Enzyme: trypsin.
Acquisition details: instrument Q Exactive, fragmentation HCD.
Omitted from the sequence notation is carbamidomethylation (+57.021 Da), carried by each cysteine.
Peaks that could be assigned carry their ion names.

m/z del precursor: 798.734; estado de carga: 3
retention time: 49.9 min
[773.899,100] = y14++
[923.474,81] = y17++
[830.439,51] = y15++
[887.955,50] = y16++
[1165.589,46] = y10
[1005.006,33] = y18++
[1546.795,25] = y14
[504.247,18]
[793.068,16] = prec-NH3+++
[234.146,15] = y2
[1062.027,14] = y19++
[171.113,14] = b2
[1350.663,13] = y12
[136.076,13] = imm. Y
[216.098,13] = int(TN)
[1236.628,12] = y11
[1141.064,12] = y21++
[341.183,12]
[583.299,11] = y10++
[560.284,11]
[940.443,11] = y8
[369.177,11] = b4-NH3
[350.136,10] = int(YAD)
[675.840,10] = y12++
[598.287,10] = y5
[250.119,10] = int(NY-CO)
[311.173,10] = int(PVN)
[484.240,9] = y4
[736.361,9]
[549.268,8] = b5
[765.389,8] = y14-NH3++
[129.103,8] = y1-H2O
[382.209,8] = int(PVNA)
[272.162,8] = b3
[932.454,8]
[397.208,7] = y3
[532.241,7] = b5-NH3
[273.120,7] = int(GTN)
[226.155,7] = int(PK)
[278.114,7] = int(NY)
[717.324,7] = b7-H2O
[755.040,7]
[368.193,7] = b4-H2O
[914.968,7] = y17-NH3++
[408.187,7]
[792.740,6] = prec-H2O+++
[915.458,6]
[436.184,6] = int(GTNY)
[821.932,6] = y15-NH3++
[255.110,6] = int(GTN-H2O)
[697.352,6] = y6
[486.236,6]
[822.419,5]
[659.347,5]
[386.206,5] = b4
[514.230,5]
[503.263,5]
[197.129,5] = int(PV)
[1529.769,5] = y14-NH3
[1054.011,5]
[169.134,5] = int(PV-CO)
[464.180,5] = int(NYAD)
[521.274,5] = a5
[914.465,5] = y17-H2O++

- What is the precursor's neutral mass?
  2393.180 Da, obtained as 3 × (m/z − 1.00728).

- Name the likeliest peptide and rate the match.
  IGTNYADLPVNAPKNEVNSYSK (99%)